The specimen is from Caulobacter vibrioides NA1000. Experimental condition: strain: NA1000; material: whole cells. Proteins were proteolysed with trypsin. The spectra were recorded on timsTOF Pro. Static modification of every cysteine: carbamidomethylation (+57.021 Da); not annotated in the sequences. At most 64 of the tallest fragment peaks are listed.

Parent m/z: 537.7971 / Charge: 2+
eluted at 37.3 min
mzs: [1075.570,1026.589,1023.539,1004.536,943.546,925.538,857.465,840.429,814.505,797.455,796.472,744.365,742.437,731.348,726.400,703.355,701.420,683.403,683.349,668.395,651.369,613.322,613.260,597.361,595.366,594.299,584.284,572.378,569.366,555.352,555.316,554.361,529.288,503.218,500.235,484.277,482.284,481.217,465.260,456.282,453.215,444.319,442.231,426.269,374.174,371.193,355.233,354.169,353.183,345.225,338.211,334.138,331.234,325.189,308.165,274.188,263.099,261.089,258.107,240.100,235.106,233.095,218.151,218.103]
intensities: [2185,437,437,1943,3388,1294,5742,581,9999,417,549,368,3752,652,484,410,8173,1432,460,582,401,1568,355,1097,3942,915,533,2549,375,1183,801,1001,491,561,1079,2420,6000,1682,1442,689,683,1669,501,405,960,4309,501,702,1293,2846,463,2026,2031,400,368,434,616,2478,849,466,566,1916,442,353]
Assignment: MEIEQILAK [confident, 99%]
Modified residues: none; Precursor mass error: +0.5 ppm; Intensity explained: 51%; Bond coverage: 7 of 8; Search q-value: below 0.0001; Source protein: Thioredoxin reductase (CCNA_03013, A0A0H3CAI8); Location: 185-193; Neutral mass: 1073.580 Da
Peak annotations:
ion	m/z
y2	218.151
y3	331.234
y4	444.319
y5	572.378
y6	701.420
y7	814.505
y8	943.546
b2	261.089
b3	374.174
b4	503.218
b6	744.365
y5-NH3	555.352
y6-H2O	683.403
y8-H2O	925.538
b5-H2O	613.260
a2	233.095
precursor-NH3(2+)	529.288
internal-EQ-H2O	240.100
internal-EQ	258.107
internal-IEQ-H2O	353.183
internal-QIL	355.233
internal-IEQ	371.193
internal-QILA	426.269
internal-IEQI	484.277
internal-EIEQ	500.235
Probably mixed in: AFDFLHAVR/2 at m/z 538.29, with y2 274.188, b3 334.138, y3 345.225, y4 482.284, y5 595.366, b6 731.348, y6 742.437, y7 857.465, y8 1004.536